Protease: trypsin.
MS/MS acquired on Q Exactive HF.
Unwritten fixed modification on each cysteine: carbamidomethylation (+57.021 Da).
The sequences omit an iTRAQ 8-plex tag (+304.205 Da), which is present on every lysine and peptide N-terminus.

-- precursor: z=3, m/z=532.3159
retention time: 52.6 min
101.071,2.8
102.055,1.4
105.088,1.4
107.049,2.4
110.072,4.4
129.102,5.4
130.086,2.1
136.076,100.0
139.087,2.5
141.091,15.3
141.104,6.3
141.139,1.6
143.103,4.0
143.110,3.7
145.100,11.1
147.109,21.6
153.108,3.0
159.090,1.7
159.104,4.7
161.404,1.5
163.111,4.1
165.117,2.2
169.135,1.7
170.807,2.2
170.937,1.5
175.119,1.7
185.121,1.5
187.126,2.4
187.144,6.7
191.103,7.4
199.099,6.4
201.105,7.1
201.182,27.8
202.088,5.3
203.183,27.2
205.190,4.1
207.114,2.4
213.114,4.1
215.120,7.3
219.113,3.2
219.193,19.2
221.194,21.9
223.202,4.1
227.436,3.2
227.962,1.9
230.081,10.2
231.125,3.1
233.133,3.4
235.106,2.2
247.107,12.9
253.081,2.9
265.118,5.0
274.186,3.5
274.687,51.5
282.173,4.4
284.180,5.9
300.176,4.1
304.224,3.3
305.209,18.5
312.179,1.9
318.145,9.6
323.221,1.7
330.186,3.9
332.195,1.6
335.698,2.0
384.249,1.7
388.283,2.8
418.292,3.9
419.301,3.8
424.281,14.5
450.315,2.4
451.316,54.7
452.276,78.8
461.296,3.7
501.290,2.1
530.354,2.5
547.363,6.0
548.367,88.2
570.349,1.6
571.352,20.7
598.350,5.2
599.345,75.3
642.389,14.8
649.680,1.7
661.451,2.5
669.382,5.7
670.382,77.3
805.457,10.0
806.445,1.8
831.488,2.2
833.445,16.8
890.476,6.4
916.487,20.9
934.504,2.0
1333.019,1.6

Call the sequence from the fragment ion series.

The precursor m/z of 532.3159 at charge 3+ translates to a neutral mass of 1593.926 Da.

y-ion series, C-terminus onward, starting at 19.018 (water plus a proton):
y1 451.316: +432.298 = K(+304.21)
y2 548.367: +97.051 = P
y3 661.451: +113.084 = L/I
Mass difference, last y ion to MH+: 933.48 = residues left unassigned

Series: b; read from: N-terminus; start: a proton (1.007):
b1 452.276: +451.269 = F with the terminal +304.21
b2 599.345: +147.069 = F
b3 670.382: +71.037 = A
b4 833.445: +163.063 = Y

b 833.445 plus y 661.451 differs from the neutral mass plus two protons by 101.04 = T

The matching peptide is FFAYTLPK; 1593.938 Da is its calculated mass. Telling L from I takes more than these masses.

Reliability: 99%
Matched peaks:
136.076,immonium Y
548.367,y2
452.276,b1
670.382,b3
599.345,b2
451.316,y1
274.687,y2++
916.487,b5-H2O
571.352,a2
305.209,cleaved tag
833.445,b4
642.389,a3
424.281,a1
247.107,int(YT-H2O)
265.118,int(YT)
219.113,int(FA)
530.354,y2-H2O
661.451,y3
235.106,int(AY)